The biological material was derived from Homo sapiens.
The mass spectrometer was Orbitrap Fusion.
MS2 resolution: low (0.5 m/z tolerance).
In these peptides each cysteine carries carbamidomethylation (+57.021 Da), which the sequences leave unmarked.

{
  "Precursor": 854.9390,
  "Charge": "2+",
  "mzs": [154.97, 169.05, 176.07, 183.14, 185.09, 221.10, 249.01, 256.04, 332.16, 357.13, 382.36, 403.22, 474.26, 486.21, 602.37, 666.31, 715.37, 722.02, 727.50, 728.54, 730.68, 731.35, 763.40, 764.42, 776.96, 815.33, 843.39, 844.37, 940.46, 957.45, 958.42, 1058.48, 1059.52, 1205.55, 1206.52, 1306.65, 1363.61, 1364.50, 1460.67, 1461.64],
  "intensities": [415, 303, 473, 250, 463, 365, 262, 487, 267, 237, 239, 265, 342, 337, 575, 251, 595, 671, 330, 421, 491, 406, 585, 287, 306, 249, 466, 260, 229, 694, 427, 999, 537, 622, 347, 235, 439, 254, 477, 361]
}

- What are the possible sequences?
  FTPGTFTNQIQAAFR[+10.0083] [99%]

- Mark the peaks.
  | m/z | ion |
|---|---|
| 1058.48 | y9 |
| 957.45 | y8 |
| 1205.55 | y10 |
| 715.37 | y6 |
| 602.37 | y5 |
| 1059.52 | y9 M+1 |
| 730.68 | y13++ |
| 1460.67 | y13 |
| 843.39 | y7 |
| 185.09 | y1 |
| 1363.61 | y12 |
| 958.42 | y8 M+1 |
| 221.10 | a2 |
| 1461.64 | y13 M+1 |
| 1206.52 | y10 M+1 |
| 474.26 | y4 |
| 486.21 | b5-H2O |
| 332.16 | y2 |
| 403.22 | y3 or b4 |
| 249.01 | b2 |
| 844.37 | y7 M+1 |
| 1364.50 | y12 M+1 |
| 1306.65 | y11 |
| 940.46 | y8-NH3 |

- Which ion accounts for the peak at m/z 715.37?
  m/z 715.37 is y6: the last 6 residues (IQAAFR), charge 1+.